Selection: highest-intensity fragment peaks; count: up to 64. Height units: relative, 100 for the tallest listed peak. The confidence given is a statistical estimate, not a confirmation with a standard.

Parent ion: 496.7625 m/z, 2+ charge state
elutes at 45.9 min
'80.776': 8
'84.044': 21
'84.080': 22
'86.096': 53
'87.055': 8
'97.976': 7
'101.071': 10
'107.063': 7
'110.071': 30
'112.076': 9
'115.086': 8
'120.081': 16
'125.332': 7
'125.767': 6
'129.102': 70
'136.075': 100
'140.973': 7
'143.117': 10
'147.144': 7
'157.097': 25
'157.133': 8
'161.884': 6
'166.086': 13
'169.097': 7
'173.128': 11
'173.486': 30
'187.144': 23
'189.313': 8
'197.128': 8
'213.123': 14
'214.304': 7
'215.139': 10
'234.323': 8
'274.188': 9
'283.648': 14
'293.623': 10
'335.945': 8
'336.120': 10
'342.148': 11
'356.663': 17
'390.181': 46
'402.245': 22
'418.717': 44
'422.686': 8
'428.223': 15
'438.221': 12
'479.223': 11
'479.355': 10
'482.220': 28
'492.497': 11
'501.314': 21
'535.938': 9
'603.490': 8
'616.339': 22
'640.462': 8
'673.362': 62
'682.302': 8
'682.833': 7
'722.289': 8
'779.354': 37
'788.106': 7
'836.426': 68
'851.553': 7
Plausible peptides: {"GVYGDVQRV": "almost certain"}
Modified residues: none; Chemical formula: C43H69N13O14; Theoretical neutral mass: 991.5087 Da; Explained intensity: 43%; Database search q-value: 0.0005; Residues whose order the peaks leave open: G1-V2
Annotated peaks:
'80.776': 8 [n/a]
'84.044': 21 [immonium Q-NH3]
'84.080': 22 [n/a]
'86.096': 53 [n/a]
'87.055': 8 [n/a]
'97.976': 7 [n/a]
'101.071': 10 [immonium Q]
'107.063': 7 [n/a]
'110.071': 30 [n/a]
'112.076': 9 [n/a]
'115.086': 8 [n/a]
'120.081': 16 [n/a]
'125.332': 7 [n/a]
'125.767': 6 [n/a]
'129.102': 70 [a2]
'136.075': 100 [immonium Y]
'140.973': 7 [n/a]
'143.117': 10 [n/a]
'147.144': 7 [n/a]
'157.097': 25 [b2]
'157.133': 8 [n/a]
'161.884': 6 [n/a]
'166.086': 13 [n/a]
'169.097': 7 [n/a]
'173.128': 11 [n/a]
'173.486': 30 [n/a]
'187.144': 23 [n/a]
'189.313': 8 [n/a]
'197.128': 8 [n/a]
'213.123': 14 [n/a]
'214.304': 7 [n/a]
'215.139': 10 [n/a]
'234.323': 8 [n/a]
'274.188': 9 [y2]
'283.648': 14 [n/a]
'293.623': 10 [n/a]
'335.945': 8 [n/a]
'336.120': 10 [int. YGD]
'342.148': 11 [n/a]
'356.663': 17 [n/a]
'390.181': 46 [n/a]
'402.245': 22 [y3]
'418.717': 44 [y7(2+)]
'422.686': 8 [n/a]
'428.223': 15 [n/a]
'438.221': 12 [b8(2+)]
'479.223': 11 [n/a]
'479.355': 10 [n/a]
'482.220': 28 [n/a]
'492.497': 11 [n/a]
'501.314': 21 [y4]
'535.938': 9 [n/a]
'603.490': 8 [n/a]
'616.339': 22 [y5]
'640.462': 8 [n/a]
'673.362': 62 [y6]
'682.302': 8 [n/a]
'682.833': 7 [n/a]
'722.289': 8 [n/a]
'779.354': 37 [n/a]
'788.106': 7 [n/a]
'836.426': 68 [y7]
'851.553': 7 [n/a]

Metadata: Sample source (organism): Homo sapiens. Sample details: run type: fraction series; strain: SK-N-MC expressing HLA-A*02:01; material: cells; health: Ewing sarcoma; treatment: interferon gamma; dose: 100 IU/mL; time: 24 h; extract: HLA class I peptides (bb7.2 immunoprecipitation); fraction: 3. No digest: the peptides were measured without adding a protease. Precursors were fragmented using HCD; instrument: Orbitrap Fusion.